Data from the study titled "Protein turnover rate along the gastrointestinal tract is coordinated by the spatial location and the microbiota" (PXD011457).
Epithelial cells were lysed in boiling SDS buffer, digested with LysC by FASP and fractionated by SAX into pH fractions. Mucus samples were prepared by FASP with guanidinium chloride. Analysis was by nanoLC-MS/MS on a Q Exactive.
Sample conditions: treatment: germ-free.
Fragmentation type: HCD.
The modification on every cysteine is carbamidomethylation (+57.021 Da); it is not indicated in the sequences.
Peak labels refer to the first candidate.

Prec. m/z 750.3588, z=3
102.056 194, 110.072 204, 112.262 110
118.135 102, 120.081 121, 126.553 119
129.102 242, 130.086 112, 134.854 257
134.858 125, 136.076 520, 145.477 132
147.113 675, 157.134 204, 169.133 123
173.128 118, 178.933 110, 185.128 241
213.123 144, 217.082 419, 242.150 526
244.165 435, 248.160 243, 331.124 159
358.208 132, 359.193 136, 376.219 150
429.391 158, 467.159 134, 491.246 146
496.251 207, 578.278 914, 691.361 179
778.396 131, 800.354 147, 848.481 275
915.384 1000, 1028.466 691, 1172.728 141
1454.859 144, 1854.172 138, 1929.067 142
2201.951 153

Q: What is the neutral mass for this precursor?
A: Neutral mass: 2248.055 Da; formula: (m/z − 1.00728) × 3.

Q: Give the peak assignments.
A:
102.056 → imm(E)
110.072 → imm(H)
120.081 → imm(F)
129.102 → y1-H2O
130.086 → y1-NH3
147.113 → y1
217.082 → internal TD
248.160 → y2
331.124 → internal SEN
358.208 → y3-H2O
359.193 → y3-NH3
376.219 → y3
491.246 → y4
578.278 → y5
691.361 → y6
778.396 → y7
800.354 → b7
915.384 → b8
1028.466 → b9

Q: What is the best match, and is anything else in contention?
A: LTDGHFEDILSENSISDQTK
Estimated confidence: 0.99

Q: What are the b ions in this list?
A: b7, b8 and b9.